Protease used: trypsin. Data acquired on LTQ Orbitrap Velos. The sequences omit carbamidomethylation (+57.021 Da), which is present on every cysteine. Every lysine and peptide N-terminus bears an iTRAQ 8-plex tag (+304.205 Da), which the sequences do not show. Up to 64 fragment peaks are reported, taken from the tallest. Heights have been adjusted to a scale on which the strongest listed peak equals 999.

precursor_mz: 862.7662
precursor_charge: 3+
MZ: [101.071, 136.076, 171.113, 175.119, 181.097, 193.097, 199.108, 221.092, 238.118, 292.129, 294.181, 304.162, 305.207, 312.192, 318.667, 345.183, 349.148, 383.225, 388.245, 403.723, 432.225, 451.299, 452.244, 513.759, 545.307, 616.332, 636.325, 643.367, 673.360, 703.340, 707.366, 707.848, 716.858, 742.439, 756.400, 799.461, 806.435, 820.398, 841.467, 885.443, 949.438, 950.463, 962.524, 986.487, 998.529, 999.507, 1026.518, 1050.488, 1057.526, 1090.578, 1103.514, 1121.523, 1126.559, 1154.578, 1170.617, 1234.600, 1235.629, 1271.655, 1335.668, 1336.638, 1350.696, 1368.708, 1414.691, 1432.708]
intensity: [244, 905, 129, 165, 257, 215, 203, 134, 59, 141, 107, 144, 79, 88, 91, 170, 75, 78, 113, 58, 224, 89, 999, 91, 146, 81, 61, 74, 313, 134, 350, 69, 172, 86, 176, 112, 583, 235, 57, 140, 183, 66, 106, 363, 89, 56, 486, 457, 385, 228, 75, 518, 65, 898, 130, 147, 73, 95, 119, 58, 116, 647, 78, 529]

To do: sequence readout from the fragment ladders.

Charge 3+ and m/z 862.7662 put the neutral mass of the precursor at 2585.277 Da.

The y ions, taken from the C-terminus, build up from water plus a proton (19.018):
y1 175.119: +156.101 = R
y2 304.162: +129.043 = E
y3 432.225: +128.063 = Q
y4 545.307: +113.082 = L/I
y5 616.332: +71.025 = A
y6 673.360: +57.028 = G
y7 820.398: +147.038 = M(+15.99)
y8 949.438: +129.040 = E
y9 1050.488: +101.050 = T
y10 1121.523: +71.035 = A
y11 1234.600: +113.077 = L/I
y13 1432.708: +198.108 = a gap that could be P + T
The last y ion falls 1153.58 short of MH+, which corresponds to a gap (residues unknown)

From the N-terminus, the b series, with one proton (1.007) as its origin:
b1 452.244: +451.237 = M(+15.99) with the terminal +304.21
b3 636.325: +184.081 = a gap that could be P + S
b4 707.366: +71.041 = A
b5 806.435: +99.069 = V
b7 1026.518: +220.083 = a gap that could be G + Y
b8 1154.578: +128.060 = Q

Combined: M(ox)<184.081>AV<220.083>Q<198.108>LATEM(ox)GALQER. These steps give only the mass of each gap. Any L could be I.

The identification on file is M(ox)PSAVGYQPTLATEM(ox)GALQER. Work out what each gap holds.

184.081: PS, 184.085 by calculation
220.083: GY, 220.085 by calculation
198.108: PT, 198.100 by calculation
The peptide's calculated mass is 2585.277 Da.

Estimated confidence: 99%
Annotation: 101.071 immonium Q, 136.076 immonium Y, 171.113 internal AV, 175.119 y1+, 181.097 internal PT-H2O, 193.097 internal GY-CO, 199.108 internal PT, 221.092 internal GY, 292.129 internal YQ, 294.181 internal PTL-H2O, 304.162 y2+, 312.192 internal PTL, 349.148 internal GYQ, 383.225 internal PTLA, 432.225 y3+, 452.244 b1+, 545.307 y4+, 616.332 y5+, 636.325 b3+, 643.367 b4-CH4SO+, 673.360 y6+, 707.366 b4+, 707.848 y13-H2O++, 716.858 y13++, 742.439 b5-CH4SO+, 756.400 y7-CH4SO+, 799.461 b6-CH4SO+, 806.435 b5+, 820.398 y7+, 885.443 y8-CH4SO+, 949.438 y8+, 962.524 b7-CH4SO+, 986.487 y9-CH4SO+, 998.529 a7+, 1026.518 b7+, 1050.488 y9+, 1057.526 y10-CH4SO+, 1090.578 b8-CH4SO+, 1103.514 y10-H2O+, 1121.523 y10+, 1154.578 b8+, 1234.600 y11+, 1271.655 y12-CH4SO+, 1335.668 y12+, 1368.708 y13-CH4SO+, 1414.691 y13-H2O+, 1432.708 y13+